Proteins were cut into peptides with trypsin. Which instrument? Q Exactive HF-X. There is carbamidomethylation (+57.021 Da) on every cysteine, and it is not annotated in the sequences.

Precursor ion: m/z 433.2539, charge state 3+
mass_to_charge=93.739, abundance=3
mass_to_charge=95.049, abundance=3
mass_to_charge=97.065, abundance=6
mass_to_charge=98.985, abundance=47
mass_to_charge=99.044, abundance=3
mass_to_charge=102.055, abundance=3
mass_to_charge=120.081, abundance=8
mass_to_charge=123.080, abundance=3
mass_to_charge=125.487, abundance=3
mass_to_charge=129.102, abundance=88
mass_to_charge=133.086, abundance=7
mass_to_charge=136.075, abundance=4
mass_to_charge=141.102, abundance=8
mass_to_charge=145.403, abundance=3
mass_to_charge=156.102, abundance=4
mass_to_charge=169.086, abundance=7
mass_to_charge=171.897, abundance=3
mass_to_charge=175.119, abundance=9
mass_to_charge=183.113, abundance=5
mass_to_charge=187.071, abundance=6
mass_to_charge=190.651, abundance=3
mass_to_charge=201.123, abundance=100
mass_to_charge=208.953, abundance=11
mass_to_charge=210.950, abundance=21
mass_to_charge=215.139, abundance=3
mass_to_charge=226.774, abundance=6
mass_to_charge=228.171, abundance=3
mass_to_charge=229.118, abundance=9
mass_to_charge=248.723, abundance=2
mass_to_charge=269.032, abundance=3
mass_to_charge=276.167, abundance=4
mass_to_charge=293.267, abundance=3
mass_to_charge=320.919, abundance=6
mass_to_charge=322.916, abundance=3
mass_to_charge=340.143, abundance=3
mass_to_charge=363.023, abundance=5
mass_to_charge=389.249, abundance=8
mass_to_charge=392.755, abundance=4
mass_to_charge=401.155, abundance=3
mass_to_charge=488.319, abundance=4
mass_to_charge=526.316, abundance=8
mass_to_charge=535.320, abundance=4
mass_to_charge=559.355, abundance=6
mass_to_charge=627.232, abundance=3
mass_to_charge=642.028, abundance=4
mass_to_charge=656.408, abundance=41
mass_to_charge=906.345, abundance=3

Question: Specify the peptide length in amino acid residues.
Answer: 12 residues long.

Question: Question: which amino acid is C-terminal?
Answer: Arginine [R].

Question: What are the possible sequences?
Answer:
  DLEGVKPAVLTR 99%

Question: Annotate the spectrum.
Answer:
  201.123 a2
  656.408 y6
  229.118 b2
  175.119 y1
  389.249 y3
  526.316 y10-H2O(2+)
  559.355 y5
  276.167 y2
  535.320 y10(2+)
  488.319 y4
  392.755 y7(2+)
  102.055 E immonium

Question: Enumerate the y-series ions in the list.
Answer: y1, y2, y3, y4, y5, y6, y7 and y10.

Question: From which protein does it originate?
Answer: Band 3 anion transport protein (Slc4a1, P23562), residues 183 to 194 (other genes whose proteins hold it: 1).

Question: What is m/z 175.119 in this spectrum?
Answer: The identity of the m/z 175.119 peak is y1: the last residue (R), charge 1+.